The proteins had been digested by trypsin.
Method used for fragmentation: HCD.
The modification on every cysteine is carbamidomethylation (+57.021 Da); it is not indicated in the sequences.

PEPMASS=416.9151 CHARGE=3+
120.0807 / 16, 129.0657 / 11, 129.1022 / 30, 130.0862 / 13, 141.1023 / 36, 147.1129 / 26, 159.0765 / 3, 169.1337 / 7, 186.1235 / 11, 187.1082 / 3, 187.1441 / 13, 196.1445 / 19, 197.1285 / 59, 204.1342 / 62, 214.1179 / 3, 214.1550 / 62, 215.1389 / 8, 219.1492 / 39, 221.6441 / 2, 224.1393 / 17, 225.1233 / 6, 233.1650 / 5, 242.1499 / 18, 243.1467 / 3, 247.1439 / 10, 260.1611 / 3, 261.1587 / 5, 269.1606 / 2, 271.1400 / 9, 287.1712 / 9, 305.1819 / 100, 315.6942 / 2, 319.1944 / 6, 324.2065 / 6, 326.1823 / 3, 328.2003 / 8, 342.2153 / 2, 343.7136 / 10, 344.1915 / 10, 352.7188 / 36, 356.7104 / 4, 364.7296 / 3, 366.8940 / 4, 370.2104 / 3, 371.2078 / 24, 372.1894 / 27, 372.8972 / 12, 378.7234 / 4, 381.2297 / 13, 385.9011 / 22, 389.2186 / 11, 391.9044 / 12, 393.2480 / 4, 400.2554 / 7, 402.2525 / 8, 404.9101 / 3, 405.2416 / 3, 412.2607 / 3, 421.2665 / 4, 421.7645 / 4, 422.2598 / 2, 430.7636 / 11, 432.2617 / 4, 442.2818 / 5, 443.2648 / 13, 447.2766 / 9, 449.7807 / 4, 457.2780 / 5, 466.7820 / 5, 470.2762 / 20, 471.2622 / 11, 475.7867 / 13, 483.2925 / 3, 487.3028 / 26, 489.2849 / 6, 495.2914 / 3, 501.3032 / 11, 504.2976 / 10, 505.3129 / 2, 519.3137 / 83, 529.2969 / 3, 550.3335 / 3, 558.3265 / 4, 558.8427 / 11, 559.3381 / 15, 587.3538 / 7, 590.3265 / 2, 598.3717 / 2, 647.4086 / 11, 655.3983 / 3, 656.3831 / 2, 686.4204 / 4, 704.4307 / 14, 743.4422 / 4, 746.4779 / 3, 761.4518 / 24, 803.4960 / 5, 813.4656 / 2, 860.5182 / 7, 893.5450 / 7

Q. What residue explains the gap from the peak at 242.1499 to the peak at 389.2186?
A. The residue matching the gap of 147.0687 is phenylalanine (F), residue mass 147.0684.

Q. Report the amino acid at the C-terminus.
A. That is lysine (K).

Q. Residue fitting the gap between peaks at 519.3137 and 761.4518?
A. Gap 242.1381: lysine (K) with a diglycine remnant of ubiquitin, residue mass 242.1379.

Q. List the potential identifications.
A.
1. QIFVK(gg)TLTGK	firm, 99%

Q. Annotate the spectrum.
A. Imm-F = 120.0807; y1-H2O = 129.1022; y1-NH3 = 130.0862; y1 = 147.1129; internal TG = 159.0765; y2-H2O = 186.1235; y2-NH3 = 187.1082; internal TL-CO = 187.1441; internal TL-H2O = 197.1285; y2 = 204.1342; a2 = 214.1550; internal TL = 215.1389; internal FV-CO = 219.1492; b2-H2O = 224.1393; b2-NH3 = 225.1233; internal IF-CO = 233.1650; b2 = 242.1499; internal FV = 247.1439; y5++ = 260.1611; internal IF = 261.1587; y3-H2O = 287.1712; y3 = 305.1819; internal K(gg)T-H2O = 326.1823; internal VK(gg) = 342.2153; internal K(gg)T = 344.1915; b5-H2O++ = 356.7104; b3-H2O = 371.2078; b3-NH3 = 372.1894; y6++ = 381.2297; b3 = 389.2186; y4-H2O = 400.2554; y7++ = 430.7636; internal VK(gg)T = 443.2648; internal K(gg)TL = 457.2780; b4-H2O = 470.2762; b4-NH3 = 471.2622; internal FVK(gg) = 489.2849; y8-H2O++ = 495.2914; y5-H2O = 501.3032; y8++ = 504.2976; y5 = 519.3137; internal K(gg)TLT = 558.3265; internal FVK(gg)T = 590.3265; y6-H2O = 743.4422; y6 = 761.4518; b6-H2O = 813.4656; y7 = 860.5182

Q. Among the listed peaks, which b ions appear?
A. b2 and b3.

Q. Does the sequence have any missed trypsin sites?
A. Zero.